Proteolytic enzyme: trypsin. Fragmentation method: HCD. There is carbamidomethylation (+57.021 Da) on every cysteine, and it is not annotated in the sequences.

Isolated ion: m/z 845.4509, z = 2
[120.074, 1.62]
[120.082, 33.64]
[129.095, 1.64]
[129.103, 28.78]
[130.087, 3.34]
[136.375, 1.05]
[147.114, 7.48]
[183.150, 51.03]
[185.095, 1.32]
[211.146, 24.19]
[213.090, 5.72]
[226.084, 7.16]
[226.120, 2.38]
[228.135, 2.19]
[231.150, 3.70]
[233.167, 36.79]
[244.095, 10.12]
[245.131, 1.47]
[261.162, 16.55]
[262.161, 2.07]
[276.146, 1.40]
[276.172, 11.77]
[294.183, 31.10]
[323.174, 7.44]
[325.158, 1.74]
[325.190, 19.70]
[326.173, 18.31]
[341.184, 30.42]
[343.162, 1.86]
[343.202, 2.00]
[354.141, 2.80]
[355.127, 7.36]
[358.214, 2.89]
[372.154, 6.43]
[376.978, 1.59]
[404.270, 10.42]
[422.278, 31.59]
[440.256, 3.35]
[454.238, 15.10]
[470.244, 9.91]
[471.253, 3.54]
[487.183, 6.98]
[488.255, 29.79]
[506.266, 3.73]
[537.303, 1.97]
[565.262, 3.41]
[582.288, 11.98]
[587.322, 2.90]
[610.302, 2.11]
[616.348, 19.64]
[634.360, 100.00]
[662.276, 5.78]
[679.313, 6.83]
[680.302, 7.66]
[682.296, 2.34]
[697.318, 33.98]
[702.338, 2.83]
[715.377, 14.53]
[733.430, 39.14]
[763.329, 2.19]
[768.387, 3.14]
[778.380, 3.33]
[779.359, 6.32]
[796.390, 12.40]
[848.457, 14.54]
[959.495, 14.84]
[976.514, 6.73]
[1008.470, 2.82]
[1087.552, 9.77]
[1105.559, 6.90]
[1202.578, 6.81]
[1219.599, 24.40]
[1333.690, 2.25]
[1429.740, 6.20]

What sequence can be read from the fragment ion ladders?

The precursor at m/z 845.4509 with charge 2+ has a neutral mass of 1688.887 Da.

y-ion ladder, read starting at the C-terminus, from H2O plus a proton (19.018):
y1 147.114: +128.096 = K
y2 294.183: +147.069 = F
y3 422.278: +128.095 = K
y4 537.303: +115.025 = D
y5 634.360: +97.057 = P
y6 733.430: +99.070 = V
y7 848.457: +115.027 = D
y8 976.514: +128.057 = Q
y9 1105.559: +129.045 = perhaps E
y10 1219.599: +114.040 = N
y12 1429.740: +210.141 = a gap, perhaps L/I + P
MH+ exceeds the last y ion by 260.15, corresponding to a gap, perhaps F + L/I

b series, N-terminal residue first, counted from a proton (1.007):
b2 261.162: +260.155 = a gap, perhaps F + L/I
b3 358.214: +97.052 = P

From b 358.214, y 1219.599 and the neutral mass: 113.09 = L/I

Putting the steps together: <260.155>PLN<129.045>QDVPDKFK. This is not a full sequence. L is written for L/I.

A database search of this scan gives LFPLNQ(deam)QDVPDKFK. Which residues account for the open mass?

- LF: calculated 260.152, observed 260.155
- Q(deam): calculated 129.043, observed 129.045
Its calculated mass is 1688.877 Da, and the precursor gives 1688.887.

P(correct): 98%
Assignments: 120.082 (imm F), 129.103 (y1-H2O), 130.087 (y1-NH3), 147.114 (y1), 183.150 (PL-CO internal), 185.095 (PD-CO internal), 211.146 (PL internal), 213.090 (PD internal), 228.135 (LN internal), 233.167 (a2), 244.095 (NQ(deam) internal), 245.131 (FP internal), 261.162 (b2), 276.172 (y2-H2O), 294.183 (y2), 325.190 (PLN internal), 341.184 (PDK internal), 343.162 (QDV internal), 358.214 (b3), 372.154 (NQ(deam)Q internal), 404.270 (y3-H2O), 422.278 (y3), 440.256 (VPDK internal), 487.183 (NQ(deam)QD internal), 488.255 (PDKF internal), 537.303 (y4), 582.288 (PLNQ(deam)Q internal), 610.302 (y10^2+), 616.348 (y5-H2O), 634.360 (y5), 697.318 (PLNQ(deam)QD internal), 715.377 (y12^2+), 733.430 (y6), 848.457 (y7), 959.495 (y8-NH3), 976.514 (y8), 1087.552 (y9-H2O), 1105.559 (y9), 1202.578 (y10-NH3), 1219.599 (y10), 1429.740 (y12)